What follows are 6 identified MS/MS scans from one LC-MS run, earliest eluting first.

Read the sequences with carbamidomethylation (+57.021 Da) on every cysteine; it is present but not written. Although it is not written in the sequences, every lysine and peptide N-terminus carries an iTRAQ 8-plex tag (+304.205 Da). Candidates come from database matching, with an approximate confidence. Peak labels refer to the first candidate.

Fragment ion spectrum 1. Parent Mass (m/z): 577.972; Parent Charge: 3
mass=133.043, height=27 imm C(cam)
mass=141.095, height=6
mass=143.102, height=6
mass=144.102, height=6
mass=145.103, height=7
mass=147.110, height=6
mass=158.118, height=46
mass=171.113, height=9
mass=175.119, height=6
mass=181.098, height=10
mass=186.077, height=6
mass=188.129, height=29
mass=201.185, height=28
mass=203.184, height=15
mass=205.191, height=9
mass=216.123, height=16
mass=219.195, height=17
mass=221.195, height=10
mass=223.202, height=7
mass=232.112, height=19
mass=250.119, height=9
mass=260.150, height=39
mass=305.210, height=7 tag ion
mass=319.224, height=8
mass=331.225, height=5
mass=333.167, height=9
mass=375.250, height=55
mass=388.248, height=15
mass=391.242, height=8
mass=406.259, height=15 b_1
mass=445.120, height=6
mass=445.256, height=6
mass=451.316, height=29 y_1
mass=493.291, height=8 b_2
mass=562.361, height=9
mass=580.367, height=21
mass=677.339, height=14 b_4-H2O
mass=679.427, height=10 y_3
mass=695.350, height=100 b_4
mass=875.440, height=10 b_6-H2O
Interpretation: TSSDPTCVEK, 0.99
Theoretical neutral mass: 1730.8970 Da
Explained intensity: 33%
Protein: Exportin-1 (Xpo1, Q80U96)

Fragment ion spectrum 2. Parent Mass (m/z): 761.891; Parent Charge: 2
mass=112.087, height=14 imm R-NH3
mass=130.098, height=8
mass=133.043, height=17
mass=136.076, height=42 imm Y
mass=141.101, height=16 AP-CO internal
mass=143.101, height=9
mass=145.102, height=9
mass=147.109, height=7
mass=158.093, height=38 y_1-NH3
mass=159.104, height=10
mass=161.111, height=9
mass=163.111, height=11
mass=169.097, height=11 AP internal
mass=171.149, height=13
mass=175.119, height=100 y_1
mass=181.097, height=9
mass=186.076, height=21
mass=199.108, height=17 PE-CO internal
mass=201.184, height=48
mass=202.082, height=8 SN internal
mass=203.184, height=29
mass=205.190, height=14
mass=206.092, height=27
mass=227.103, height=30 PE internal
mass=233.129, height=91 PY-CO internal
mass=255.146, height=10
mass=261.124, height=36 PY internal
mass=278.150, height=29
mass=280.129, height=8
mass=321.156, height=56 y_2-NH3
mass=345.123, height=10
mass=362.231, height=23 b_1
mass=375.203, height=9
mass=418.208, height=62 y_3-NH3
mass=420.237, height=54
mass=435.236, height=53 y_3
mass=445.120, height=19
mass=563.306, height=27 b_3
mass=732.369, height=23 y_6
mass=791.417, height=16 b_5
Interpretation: GSNLDAPEPYR, 0.99
Theoretical neutral mass: 1521.7730 Da
Explained intensity: 64%
Protein: DNA (cytosine-5)-methyltransferase 1 (Dnmt1, Q9Z330)

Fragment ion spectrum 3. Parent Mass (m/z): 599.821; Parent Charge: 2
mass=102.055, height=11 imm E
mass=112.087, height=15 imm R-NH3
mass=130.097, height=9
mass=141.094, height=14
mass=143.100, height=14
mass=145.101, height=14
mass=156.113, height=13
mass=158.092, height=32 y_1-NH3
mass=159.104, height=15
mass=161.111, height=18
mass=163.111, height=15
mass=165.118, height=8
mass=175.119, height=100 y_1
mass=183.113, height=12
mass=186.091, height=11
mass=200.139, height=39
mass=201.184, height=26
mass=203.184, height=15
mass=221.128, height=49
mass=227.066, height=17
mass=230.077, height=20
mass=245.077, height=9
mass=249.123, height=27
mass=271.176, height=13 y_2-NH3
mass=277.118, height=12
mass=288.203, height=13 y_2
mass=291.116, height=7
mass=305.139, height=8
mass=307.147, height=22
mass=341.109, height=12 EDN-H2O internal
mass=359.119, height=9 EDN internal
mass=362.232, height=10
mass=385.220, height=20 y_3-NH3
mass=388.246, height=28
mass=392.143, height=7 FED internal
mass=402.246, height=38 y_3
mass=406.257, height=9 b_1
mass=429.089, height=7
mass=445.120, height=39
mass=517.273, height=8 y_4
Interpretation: TFEDNIR, 0.99
Theoretical neutral mass: 1197.6297 Da
Explained intensity: 38%
Protein: Crooked neck-like protein 1 (Crnkl1, P63155)

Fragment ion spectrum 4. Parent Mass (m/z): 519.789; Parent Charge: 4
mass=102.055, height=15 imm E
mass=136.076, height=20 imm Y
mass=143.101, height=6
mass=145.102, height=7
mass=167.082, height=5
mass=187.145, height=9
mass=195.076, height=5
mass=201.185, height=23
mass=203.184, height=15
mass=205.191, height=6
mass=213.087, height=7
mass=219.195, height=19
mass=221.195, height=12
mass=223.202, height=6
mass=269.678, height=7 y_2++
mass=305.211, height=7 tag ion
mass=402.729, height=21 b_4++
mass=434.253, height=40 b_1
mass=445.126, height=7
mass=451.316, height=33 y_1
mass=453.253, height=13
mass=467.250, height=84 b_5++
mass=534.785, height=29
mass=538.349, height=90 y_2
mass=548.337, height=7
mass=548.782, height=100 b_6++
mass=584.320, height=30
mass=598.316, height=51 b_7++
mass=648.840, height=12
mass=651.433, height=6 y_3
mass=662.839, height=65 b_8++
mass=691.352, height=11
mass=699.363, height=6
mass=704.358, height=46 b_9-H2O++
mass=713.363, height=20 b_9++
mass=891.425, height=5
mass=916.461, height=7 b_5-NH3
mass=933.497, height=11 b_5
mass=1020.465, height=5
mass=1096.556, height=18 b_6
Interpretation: EVRDEYVETLSK, 0.99
Theoretical neutral mass: 2075.1360 Da
Explained intensity: 72%
Protein: Vacuolar protein sorting-associated protein 52 homolog (Vps52, O55166)

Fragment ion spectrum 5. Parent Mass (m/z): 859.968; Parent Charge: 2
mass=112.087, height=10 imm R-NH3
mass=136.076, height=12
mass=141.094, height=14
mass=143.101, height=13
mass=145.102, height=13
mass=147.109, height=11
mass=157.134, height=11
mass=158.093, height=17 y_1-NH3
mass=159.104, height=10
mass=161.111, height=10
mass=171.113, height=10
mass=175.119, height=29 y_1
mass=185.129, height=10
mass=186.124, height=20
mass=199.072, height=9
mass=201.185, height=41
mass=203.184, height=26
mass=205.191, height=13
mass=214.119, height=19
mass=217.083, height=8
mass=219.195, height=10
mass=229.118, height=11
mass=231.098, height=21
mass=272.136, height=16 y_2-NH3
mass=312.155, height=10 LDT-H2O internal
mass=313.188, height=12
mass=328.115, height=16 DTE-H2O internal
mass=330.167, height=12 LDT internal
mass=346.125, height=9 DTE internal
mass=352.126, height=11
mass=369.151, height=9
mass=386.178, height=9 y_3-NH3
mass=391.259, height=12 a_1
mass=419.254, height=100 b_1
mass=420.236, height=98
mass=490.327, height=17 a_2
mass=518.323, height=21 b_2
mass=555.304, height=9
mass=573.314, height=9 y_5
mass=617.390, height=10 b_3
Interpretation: NVVALDTEVANNR, 0.90
Theoretical neutral mass: 1717.9266 Da
Explained intensity: 41%
Protein: Low-density lipoprotein receptor (Ldlr, P35952)

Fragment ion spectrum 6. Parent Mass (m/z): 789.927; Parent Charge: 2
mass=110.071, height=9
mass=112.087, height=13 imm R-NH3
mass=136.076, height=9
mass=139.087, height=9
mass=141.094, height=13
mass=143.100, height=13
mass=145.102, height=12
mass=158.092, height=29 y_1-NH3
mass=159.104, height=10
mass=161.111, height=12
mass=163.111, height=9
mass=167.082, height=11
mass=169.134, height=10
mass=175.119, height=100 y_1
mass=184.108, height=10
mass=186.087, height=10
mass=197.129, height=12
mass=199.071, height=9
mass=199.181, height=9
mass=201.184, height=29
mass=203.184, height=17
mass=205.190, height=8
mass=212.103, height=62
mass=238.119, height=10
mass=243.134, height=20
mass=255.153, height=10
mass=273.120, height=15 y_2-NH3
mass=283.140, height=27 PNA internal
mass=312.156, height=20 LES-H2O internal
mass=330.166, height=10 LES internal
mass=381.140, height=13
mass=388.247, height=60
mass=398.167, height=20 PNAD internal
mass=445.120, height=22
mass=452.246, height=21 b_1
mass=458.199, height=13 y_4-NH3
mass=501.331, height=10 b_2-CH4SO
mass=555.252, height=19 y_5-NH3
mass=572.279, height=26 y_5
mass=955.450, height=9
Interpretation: M[+15.9949]ILESIPNADR, 0.90
Theoretical neutral mass: 1577.8390 Da
Explained intensity: 43%
Protein: N-alpha-acetyltransferase 35, NatC auxiliary subunit (Naa35, Q6DKG0)

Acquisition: Sample origin: Rattus rattus. Sample conditions: material: INS-1E insulinoma cells; strain: INS-1E. Protease used: trypsin. The instrument was LTQ Orbitrap Velos, and the fragmentation method was HCD.